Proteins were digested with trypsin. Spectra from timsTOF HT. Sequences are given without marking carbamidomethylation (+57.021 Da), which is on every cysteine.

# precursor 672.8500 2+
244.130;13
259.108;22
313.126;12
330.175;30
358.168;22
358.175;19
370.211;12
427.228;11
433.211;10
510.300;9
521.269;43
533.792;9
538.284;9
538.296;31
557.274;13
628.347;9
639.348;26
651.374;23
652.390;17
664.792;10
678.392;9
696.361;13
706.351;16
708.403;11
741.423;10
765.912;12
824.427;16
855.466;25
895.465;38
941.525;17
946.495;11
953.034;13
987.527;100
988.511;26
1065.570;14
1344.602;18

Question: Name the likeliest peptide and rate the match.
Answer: NSGVPALGQALGFN (almost certain, 99%)

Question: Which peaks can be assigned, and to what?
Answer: 244.130 -> int(SGV), 259.108 -> b3, 330.175 -> a4, 358.175 -> b4, 370.211 -> int(ALGQ), 433.211 -> y4-NH3, 521.269 -> y5, 538.296 -> int(PALGQA), 639.348 -> b7, 696.361 -> b8, 706.351 -> y7, 824.427 -> b9, 895.465 -> b10, 987.527 -> y10, 1065.570 -> b12